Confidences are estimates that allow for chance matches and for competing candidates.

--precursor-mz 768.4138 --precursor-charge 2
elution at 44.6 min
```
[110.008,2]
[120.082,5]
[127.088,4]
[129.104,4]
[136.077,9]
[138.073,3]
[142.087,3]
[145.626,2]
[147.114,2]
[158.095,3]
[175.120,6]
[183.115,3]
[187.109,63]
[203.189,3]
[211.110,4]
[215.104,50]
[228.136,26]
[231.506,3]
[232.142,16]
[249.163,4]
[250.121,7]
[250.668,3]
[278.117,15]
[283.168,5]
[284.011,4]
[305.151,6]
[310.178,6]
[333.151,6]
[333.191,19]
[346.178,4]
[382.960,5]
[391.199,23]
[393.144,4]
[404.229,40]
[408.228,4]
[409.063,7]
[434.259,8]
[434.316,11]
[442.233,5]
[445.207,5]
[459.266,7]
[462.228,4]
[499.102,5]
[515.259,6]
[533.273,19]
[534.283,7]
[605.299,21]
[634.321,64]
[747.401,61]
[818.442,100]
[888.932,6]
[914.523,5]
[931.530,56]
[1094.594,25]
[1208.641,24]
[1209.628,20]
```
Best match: DVINYLALTEATGR
Assignment confidence: almost certain, 99%
PTMs: none
Formula: C67H110N18O23
Monoisotopic mass: 1534.7991 Da
Error: +9.1 ppm
Share of listed intensity explained: 80%
From protein: Pleckstrin homology domain-containing family S member 1 (PLEKHS1, Q5SXH7)
Taxon: Homo sapiens
Measured neutral mass: 1534.813 Da
Order not shown by the fragments: D1-V2
Peak assignments:
```
[110.008,2] = n/a
[120.082,5] = n/a
[127.088,4] = n/a
[129.104,4] = n/a
[136.077,9] = immonium Y
[138.073,3] = n/a
[142.087,3] = n/a
[145.626,2] = n/a
[147.114,2] = n/a
[158.095,3] = y1-NH3
[175.120,6] = y1
[183.115,3] = n/a
[187.109,63] = a2
[203.189,3] = n/a
[211.110,4] = n/a
[215.104,50] = b2
[228.136,26] = int(IN)
[231.506,3] = n/a
[232.142,16] = y2
[249.163,4] = n/a
[250.121,7] = int(NY-CO)
[250.668,3] = n/a
[278.117,15] = int(NY)
[283.168,5] = n/a
[284.011,4] = n/a
[305.151,6] = n/a
[310.178,6] = b3-H2O
[333.151,6] = n/a
[333.191,19] = y3
[346.178,4] = n/a
[382.960,5] = n/a
[391.199,23] = int(INY)
[393.144,4] = n/a
[404.229,40] = y4
[408.228,4] = n/a
[409.063,7] = n/a
[434.259,8] = n/a
[434.316,11] = n/a
[442.233,5] = b4
[445.207,5] = n/a
[459.266,7] = n/a
[462.228,4] = n/a
[499.102,5] = n/a
[515.259,6] = y5-H2O
[533.273,19] = y5
[534.283,7] = n/a
[605.299,21] = b5
[634.321,64] = y6
[747.401,61] = y7
[818.442,100] = y8
[888.932,6] = n/a
[914.523,5] = n/a
[931.530,56] = y9
[1094.594,25] = y10
[1208.641,24] = y11
[1209.628,20] = n/a
```

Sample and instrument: The sample derives from Homo sapiens. Method used for fragmentation: HCD.